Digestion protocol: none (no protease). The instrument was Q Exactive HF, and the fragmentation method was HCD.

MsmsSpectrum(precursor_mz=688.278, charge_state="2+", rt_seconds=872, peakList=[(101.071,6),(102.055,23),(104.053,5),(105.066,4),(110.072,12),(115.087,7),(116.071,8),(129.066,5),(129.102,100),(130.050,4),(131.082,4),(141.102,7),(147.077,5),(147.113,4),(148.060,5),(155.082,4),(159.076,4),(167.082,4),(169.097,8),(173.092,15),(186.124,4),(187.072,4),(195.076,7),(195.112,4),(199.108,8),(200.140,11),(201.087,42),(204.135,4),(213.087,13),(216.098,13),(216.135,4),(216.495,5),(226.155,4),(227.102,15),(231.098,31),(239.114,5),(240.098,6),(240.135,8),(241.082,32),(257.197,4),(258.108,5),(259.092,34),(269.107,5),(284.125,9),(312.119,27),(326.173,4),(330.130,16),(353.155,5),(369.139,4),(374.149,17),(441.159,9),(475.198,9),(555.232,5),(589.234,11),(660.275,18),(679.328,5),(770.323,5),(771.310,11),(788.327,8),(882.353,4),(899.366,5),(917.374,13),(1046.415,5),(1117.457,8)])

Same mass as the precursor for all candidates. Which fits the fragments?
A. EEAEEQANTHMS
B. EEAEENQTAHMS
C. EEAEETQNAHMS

Option A.

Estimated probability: 99%
Fragment matches: {"imm Q": 101.071, "a1": 102.055, "imm M": 104.053, "imm H": 110.072, "internal-EA-28": 173.092, "internal-EA": 201.087, "internal-NT": 216.098, "a2": 231.098, "internal-TH": 239.114, "internal-EQ-18": 240.098, "b2-18": 241.082, "internal-EQ": 258.108, "b2": 259.092, "internal-HM": 269.107, "b3-18": 312.119, "b3": 330.130, "internal-NTH": 353.155, "y3": 374.149, "b4-18": 441.159, "y4": 475.198, "y5": 589.234, "y6": 660.275, "y7-18": 770.323, "y7-17": 771.310, "y7": 788.327, "y8-18": 899.366, "y8": 917.374, "y9": 1046.415, "y10": 1117.457}